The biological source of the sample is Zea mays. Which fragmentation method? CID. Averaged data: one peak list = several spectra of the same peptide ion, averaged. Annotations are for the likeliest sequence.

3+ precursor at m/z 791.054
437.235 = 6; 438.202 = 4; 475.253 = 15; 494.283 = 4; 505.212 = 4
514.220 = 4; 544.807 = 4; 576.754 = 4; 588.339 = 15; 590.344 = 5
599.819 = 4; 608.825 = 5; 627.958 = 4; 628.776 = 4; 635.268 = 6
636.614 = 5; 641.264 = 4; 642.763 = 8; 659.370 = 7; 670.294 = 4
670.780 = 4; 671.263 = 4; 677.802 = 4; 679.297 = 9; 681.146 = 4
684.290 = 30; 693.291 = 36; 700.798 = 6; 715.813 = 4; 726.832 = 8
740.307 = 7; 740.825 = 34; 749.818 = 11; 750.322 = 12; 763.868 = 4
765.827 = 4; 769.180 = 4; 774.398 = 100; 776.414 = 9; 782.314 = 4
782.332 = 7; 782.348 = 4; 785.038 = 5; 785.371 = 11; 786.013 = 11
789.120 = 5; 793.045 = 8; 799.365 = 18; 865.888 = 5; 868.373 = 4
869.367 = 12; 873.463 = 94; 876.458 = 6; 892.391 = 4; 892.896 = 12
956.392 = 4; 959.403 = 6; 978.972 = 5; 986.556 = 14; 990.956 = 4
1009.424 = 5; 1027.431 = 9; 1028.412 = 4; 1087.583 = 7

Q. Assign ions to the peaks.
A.
475.253 y4
588.339 y5
659.370 y6
774.398 y7
873.463 y8
437.235 y8²⁺
986.556 y9
1087.583 y10
438.202 b5
782.348 b9
869.367 b10
956.392 b11
1027.431 b12
514.220 b12²⁺
642.763 b14²⁺
693.291 b15²⁺
749.818 b16²⁺
799.365 b17²⁺
892.391 b19²⁺
599.819 y11-NH3²⁺
1009.424 b12-H2O
505.212 b12-H2O²⁺
684.290 b15-H2O²⁺
740.825 b16-H2O²⁺
990.956 b21-NH3²⁺
785.038 parent-H2O³⁺
785.371 parent-NH3³⁺
750.322 b16²⁺ 13C

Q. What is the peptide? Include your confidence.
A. VSGHGSEGASSAEQTLVN(+0.98)ALTQAR (0.99)

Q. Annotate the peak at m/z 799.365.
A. m/z 799.365 is assigned as b17²⁺, that is, the first 17 residues (VSGHGSEGASSAEQTLV), charge 2+.

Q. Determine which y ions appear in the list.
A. y4, y5, y6, y7, y8, y9 and y10.

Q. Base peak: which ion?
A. Assignment for m/z 774.398: y7, i.e. the last 7 residues (NALTQAR), charge 1+.

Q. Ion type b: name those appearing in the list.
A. b5, b9, b10, b11, b12, b14, b15, b16, b17 and b19.